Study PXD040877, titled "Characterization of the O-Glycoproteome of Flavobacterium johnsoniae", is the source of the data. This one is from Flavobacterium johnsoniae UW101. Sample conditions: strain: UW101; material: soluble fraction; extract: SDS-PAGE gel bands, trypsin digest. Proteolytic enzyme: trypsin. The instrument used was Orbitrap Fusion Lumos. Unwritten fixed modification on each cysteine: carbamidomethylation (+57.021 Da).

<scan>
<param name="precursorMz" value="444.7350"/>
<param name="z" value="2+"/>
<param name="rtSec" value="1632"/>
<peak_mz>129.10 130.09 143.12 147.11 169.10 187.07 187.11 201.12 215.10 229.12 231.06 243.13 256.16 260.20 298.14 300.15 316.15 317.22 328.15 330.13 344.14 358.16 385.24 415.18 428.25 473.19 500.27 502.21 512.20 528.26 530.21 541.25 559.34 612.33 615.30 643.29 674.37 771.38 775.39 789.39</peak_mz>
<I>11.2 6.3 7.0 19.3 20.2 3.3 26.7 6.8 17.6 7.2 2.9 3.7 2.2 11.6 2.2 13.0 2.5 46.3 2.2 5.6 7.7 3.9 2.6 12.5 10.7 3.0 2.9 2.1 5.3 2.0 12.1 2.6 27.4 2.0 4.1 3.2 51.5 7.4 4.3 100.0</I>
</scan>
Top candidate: VDDLEGLK
Estimated probability: 99%
Molecular formula: C38H65N9O15
Mass error: -5.1 ppm
Share of listed intensity explained: 84%
Bonds covered: 6 of 7
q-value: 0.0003
Source protein: DNA-directed RNA polymerase subunit beta' (rpoC, A5FIJ4)
Protein positions: 1388-1395
Order not fixed by the main ion series: L4-E5
Peak annotations: y1-H2O = 129.10, y1-NH3 = 130.09, y1 = 147.11, int(EG) = 187.07, a2 = 187.11, int(DL-CO) = 201.12, b2 = 215.10, int(DL) = 229.12, int(DD) = 231.06, int(LE) = 243.13, y2 = 260.20, int(LEG) = 300.15, y3 = 317.22, b3 = 330.13, int(DDL) = 344.14, int(DLE) = 358.16, int(DLEG) = 415.18, y4-H2O = 428.25, int(DDLE) = 473.19, y5 = 559.34, y6 = 674.37, y7-H2O = 771.38, y7 = 789.39